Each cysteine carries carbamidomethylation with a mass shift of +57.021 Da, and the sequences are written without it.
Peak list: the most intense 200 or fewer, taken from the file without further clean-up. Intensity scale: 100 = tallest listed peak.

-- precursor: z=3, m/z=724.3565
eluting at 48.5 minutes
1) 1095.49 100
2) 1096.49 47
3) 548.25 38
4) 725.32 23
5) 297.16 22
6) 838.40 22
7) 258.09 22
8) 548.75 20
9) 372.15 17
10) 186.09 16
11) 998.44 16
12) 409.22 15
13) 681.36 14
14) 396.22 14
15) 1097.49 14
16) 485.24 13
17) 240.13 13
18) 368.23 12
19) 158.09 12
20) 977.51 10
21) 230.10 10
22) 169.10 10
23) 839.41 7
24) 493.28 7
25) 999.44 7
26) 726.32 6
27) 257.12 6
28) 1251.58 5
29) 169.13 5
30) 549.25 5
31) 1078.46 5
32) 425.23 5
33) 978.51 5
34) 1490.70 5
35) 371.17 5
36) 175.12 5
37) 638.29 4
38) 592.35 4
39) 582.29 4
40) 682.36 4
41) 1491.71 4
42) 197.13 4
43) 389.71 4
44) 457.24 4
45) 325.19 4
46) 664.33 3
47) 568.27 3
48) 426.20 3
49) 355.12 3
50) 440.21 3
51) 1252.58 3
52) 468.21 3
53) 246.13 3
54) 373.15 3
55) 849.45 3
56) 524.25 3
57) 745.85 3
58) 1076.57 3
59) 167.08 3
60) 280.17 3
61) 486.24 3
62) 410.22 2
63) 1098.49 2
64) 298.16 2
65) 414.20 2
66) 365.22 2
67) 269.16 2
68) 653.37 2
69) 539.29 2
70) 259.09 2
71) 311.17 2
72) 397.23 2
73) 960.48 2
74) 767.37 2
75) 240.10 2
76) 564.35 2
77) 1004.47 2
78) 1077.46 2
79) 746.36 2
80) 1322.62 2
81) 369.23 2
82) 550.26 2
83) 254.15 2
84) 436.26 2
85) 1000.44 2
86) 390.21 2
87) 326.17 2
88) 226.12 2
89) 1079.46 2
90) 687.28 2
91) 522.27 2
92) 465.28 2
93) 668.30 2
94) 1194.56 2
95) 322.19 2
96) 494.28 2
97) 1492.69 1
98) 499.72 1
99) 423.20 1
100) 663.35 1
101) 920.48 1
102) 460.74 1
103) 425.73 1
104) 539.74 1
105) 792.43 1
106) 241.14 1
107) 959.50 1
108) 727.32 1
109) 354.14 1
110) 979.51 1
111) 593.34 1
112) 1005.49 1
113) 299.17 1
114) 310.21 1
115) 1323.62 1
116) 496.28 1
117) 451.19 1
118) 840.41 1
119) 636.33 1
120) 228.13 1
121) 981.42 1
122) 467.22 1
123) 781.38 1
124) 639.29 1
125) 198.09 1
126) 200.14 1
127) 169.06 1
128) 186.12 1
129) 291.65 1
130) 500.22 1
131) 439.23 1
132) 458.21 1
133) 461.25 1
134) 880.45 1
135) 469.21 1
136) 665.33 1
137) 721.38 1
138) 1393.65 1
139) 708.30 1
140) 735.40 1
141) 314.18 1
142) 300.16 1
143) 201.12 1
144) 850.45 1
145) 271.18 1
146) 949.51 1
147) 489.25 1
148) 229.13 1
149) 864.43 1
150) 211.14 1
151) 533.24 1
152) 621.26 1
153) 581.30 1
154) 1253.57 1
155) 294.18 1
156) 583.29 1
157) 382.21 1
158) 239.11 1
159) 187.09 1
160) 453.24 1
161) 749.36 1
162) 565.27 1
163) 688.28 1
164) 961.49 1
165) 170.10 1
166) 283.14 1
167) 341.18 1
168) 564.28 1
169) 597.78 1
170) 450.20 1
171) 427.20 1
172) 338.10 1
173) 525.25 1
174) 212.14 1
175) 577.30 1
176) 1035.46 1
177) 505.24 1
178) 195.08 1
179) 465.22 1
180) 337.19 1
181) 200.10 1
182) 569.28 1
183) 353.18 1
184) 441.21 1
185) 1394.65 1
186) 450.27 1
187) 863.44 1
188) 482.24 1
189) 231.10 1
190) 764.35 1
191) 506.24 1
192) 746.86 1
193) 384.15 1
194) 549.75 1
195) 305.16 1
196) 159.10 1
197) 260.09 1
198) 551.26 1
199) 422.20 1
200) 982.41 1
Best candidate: NAADLPVPAAGVPCISNDSFR
Estimated probability: 99%
Formula: C93H147N27O31S | Calculated monoisotopic mass: 2170.0477 Da | Precursor mass error: -0.0 ppm | Cleavages seen: 18 of 20 | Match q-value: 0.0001 | Protein match: Type IV major pilin protein PilA (pilA, Q59589) | Position in protein: 101-121 | Taxon: Myxococcus xanthus | Precursor neutral mass: 2170.048 Da
Ions assigned: a2 at 158.09; a2 M+1 at 159.10; b2-NH3 at 169.06; int PA at 169.10; int PV-CO at 169.13; int PA M+1 at 170.10; y1 at 175.12; b2 at 186.09; b2 M+1 at 187.09; int PV at 197.13; int AAG at 200.10; int IS at 201.12; int LP at 211.14; int AGV at 228.13; a3 at 229.13; int PC-CO at 230.10; int PC-CO M+1 at 231.10; b3-H2O at 239.11; b3-NH3 at 240.10; int PAA at 240.13; int PAA M+1 at 241.14; int GVP at 254.15; b3 at 257.12; int PC at 258.09; int PC M+1 at 259.09; int PVP at 294.18; int PAAG at 297.16; int PAAG M+1 at 298.16; int AAGV at 299.17; int ADL at 300.16; y2-NH3 at 305.16; int LPV at 310.21; y2 at 322.19; int AGVP at 325.19; int DLP at 326.17; b4-H2O at 354.14; b4-NH3 at 355.12; int PVPA at 365.22; int PCI at 371.17; b4 at 372.15; b4 M+1 at 373.15; int PAAGV at 396.22; int PAAGV M+1 at 397.23; y3 at 409.22; y3 M+1 at 410.22; a5 at 457.24; int PCIS at 458.21; b5-H2O at 467.22; b5-NH3 at 468.21; b5-NH3 M+1 at 469.21; b5 at 485.24; b5 M+1 at 486.24; int PVPAAG at 493.28; int PVPAAG M+1 at 494.28; y8^2+ at 499.72; y8^2+ M+1 at 500.22; y4-H2O at 506.24; y4 at 524.25; y4 M+1 at 525.25; y9-NH3^2+ at 539.74; y9^2+ at 548.25; y9^2+ M+1 at 548.75; y9^2+ M+2 at 549.25; y9^2+ M+3 at 549.75; b6-H2O at 564.28; b6 at 582.29; b6 M+1 at 583.29; y10^2+ at 597.78; y5-NH3 at 621.26; y5 at 638.29; y5 M+1 at 639.29; a7 at 653.37; b7-H2O at 663.35; b7-NH3 at 664.33; b7-NH3 M+1 at 665.33; b7 at 681.36; b7 M+1 at 682.36; int PCISND at 687.28; int PCISND M+1 at 688.28; y6-NH3 at 708.30; y14^2+ at 745.85; y14^2+ M+1 at 746.36; y14^2+ M+2 at 746.86; y7 at 838.40; y7 M+1 at 839.41; y7 M+2 at 840.41; b9 at 849.45; b9 M+1 at 850.45; b10 at 920.48; a11 at 949.51; b11-H2O at 959.50; b11-NH3 at 960.48; b11-NH3 M+1 at 961.49; b11 at 977.51; b11 M+1 at 978.51; b11 M+2 at 979.51; y8-NH3 at 981.42; y8 at 998.44; y8 M+1 at 999.44; y8 M+2 at 1000.44; b12 at 1076.57; y9-NH3 at 1078.46; y9-NH3 M+1 at 1079.46; y9 at 1095.49; y9 M+1 at 1096.49; y9 M+2 at 1097.49; y9 M+3 at 1098.49; y10 at 1194.56; y11 at 1251.58; y11 M+1 at 1252.58; y11 M+2 at 1253.57; y12 at 1322.62; y12 M+1 at 1323.62; y13 at 1393.65; y13 M+1 at 1394.65; y14 at 1490.70; y14 M+1 at 1491.71

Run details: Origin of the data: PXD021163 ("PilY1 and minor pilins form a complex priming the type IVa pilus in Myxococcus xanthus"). Species sampled: Myxococcus xanthus DK 1622. Recorded for this sample: strain: DK1622 derivative. The proteins had been digested by trypsin. The peptides were measured on Q Exactive.